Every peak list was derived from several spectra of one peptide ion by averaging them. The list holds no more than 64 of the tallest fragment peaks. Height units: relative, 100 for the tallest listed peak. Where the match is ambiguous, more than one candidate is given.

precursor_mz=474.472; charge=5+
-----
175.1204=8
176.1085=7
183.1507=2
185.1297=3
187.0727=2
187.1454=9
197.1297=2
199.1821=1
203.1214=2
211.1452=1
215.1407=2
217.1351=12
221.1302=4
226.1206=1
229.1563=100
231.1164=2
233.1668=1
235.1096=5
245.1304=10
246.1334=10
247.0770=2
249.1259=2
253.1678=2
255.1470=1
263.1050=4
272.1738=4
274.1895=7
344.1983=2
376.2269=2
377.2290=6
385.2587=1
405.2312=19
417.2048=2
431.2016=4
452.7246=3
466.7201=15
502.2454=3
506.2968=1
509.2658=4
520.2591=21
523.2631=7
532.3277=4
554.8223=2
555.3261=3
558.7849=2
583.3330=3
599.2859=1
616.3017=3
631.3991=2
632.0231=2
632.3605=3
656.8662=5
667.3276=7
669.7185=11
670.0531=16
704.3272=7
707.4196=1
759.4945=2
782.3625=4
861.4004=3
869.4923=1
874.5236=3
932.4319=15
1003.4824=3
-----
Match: FTILRPQSLFGPHDKVFIPR
Chance of being right: 99%
Modifications: none | Monoisotopic mass: 2367.3216 Da | Intensity explained: 20% | Protein: Uncharacterized protein YbjS (ybjS, P75821) | Taxon: Escherichia coli
Peaks accounted for: 175.1204 y1, 272.1738 y2, 385.2587 y3, 532.3277 y4, 759.4945 y6, 874.5236 y7, 506.2968 y8^2+, 554.8223 y9^2+, 583.3330 y10^2+, 656.8662 y11^2+, 632.0231 y16^3+, 669.7185 y17^3+, 707.4196 y18^3+, 249.1259 b2, 631.3991 b5, 869.4923 b15^2+, 255.1470 y2-NH3, 231.1164 b2-H2O, 344.1983 b3-H2O, 221.1302 a2, 632.3605 y16^3+ M+1, 670.0531 y17^3+ M+1

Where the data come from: The material is from Escherichia coli. Fragmentation used: HCD.